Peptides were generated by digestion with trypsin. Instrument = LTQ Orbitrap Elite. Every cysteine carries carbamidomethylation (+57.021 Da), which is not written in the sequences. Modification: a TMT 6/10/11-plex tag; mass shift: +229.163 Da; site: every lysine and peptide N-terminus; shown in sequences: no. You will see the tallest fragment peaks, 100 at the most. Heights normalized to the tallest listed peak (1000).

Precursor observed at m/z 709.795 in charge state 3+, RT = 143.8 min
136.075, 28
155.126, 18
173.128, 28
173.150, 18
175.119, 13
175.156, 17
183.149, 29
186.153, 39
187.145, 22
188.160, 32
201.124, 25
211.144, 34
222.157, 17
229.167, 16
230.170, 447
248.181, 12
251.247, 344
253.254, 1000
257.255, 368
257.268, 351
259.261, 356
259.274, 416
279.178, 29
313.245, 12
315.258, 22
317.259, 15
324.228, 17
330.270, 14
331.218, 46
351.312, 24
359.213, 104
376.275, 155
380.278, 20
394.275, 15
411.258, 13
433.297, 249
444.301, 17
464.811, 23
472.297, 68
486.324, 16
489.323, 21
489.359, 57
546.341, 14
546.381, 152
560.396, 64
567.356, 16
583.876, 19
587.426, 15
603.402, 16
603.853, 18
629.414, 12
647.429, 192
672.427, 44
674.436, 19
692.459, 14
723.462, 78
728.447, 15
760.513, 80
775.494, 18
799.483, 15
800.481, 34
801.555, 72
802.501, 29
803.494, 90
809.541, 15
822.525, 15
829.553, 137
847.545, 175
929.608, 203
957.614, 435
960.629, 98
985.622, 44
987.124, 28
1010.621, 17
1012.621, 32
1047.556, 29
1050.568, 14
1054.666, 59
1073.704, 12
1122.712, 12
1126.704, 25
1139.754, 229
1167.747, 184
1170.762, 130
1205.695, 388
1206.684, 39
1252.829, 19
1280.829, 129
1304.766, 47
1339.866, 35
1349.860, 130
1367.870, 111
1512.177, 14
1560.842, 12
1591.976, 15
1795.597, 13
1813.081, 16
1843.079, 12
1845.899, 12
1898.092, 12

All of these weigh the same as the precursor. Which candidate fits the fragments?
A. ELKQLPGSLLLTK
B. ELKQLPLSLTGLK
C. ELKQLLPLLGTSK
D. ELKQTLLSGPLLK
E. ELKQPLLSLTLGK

The answer is ELKQPLLSLTLGK, option E. Matches (b and y ions) = 8 for A, 15 for B, 8 for C, 7 for D and 17 for E.

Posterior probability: 99%
Explained peaks: 230.170 is cleaved tag; 957.614 is b(4); 433.297 is y(2); 1139.754 is a(6); 647.429 is y(4); 1167.747 is b(6); 847.545 is y(6); 376.275 is y(1); 546.381 is y(3); 829.553 is b(3); 1170.762 is y(9); 1349.860 is b(8)-H2O; 1280.829 is b(7); 1367.870 is b(8); 359.213 is b(1); 960.629 is y(7); 760.513 is y(5); 801.555 is a(3); 472.297 is b(2); 1054.666 is b(5); 331.218 is a(1); 1339.866 is a(8); 444.301 is a(2); 324.228 is int(PLL); 411.258 is int(PLLS); 629.414 is y(4)-H2O; 1073.704 is y(8)